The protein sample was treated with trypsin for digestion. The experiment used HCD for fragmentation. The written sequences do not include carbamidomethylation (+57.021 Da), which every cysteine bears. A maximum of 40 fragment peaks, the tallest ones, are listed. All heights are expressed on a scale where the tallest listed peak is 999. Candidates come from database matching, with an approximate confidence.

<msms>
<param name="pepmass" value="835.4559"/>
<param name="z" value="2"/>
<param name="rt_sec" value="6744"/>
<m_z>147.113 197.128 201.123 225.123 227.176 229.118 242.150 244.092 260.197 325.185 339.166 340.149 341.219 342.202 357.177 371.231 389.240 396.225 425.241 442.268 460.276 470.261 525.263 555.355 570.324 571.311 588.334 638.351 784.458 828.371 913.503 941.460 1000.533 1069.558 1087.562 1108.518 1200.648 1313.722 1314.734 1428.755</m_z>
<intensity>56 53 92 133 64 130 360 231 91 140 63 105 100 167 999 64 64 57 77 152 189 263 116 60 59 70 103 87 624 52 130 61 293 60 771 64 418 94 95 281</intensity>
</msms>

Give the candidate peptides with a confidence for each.
LQDLLSSEPVQAELK (almost certain)

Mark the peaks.
147.113: y1
197.128: PV internal
201.123: LS internal
225.123: b2-NH3
227.176: LL internal
229.118: DL internal
242.150: b2
244.092: QD internal
260.197: y2
325.185: PVQ internal
339.166: b3-H2O
340.149: b3-NH3
342.202: DLL internal
357.177: b3
371.231: y3-H2O
389.240: y3
396.225: PVQA internal
442.268: y4-H2O
460.276: y4
470.261: b4
525.263: PVQAE internal
570.324: y5-H2O
571.311: y5-NH3
588.334: y5
638.351: PVQAEL internal
784.458: y7
913.503: y8
1000.533: y9
1069.558: y10-H2O
1087.562: y10
1200.648: y11
1313.722: y12
1314.734: y12 M+1
1428.755: y13

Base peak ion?
That's b3 at m/z 357.177, in other words the first 3 residues (LQD), charge 1+.

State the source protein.
CUB domain-containing protein (Bd1137, Q6MNU6, Bdellovibrio bacteriovorus), residues 30 to 44.

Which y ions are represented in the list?
y1, y2, y3, y4, y5, y7, y8, y9, y10, y11, y12 and y13.

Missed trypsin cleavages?
Missed cleavages: none.